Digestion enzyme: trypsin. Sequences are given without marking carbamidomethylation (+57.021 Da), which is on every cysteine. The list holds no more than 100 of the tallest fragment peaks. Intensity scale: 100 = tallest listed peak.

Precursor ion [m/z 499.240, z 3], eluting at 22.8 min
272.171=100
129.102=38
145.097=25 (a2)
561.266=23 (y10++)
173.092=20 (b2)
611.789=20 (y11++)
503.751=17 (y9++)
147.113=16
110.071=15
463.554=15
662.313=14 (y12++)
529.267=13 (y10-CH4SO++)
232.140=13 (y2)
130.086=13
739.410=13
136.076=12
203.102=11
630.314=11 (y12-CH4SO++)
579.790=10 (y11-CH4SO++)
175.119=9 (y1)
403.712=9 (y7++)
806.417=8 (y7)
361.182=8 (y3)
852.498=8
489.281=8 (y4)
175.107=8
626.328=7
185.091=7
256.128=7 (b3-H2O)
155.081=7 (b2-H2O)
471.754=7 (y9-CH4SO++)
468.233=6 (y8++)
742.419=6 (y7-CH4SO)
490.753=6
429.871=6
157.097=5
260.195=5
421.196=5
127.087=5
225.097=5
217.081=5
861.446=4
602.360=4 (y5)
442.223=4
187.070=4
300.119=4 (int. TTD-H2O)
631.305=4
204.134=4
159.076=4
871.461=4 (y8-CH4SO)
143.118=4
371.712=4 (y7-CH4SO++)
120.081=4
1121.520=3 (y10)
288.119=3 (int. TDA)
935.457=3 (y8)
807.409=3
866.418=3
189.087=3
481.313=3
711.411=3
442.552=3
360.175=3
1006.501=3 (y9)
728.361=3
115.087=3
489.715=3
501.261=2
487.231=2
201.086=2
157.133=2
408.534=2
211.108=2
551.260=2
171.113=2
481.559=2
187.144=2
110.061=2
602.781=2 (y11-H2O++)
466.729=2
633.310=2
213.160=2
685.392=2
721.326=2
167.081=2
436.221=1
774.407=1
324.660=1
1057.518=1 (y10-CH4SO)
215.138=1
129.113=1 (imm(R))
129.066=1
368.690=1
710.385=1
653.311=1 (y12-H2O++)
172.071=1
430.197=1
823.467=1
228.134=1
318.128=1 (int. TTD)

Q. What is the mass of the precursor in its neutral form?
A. The m/z less the proton mass (1.00728), all multiplied by 3, is 1494.698 Da.

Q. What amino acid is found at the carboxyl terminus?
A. Arginine, i.e. R.

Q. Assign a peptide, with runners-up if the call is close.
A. ATTTDAEGM[Oxidation]IKEGR, probability 99%

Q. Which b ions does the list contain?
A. b2.

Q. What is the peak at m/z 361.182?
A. The peak at m/z 361.182 is the ion y3, which here means the last 3 residues (EGR), charge 1+.

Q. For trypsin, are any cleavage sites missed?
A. Uncut after K11; total 1.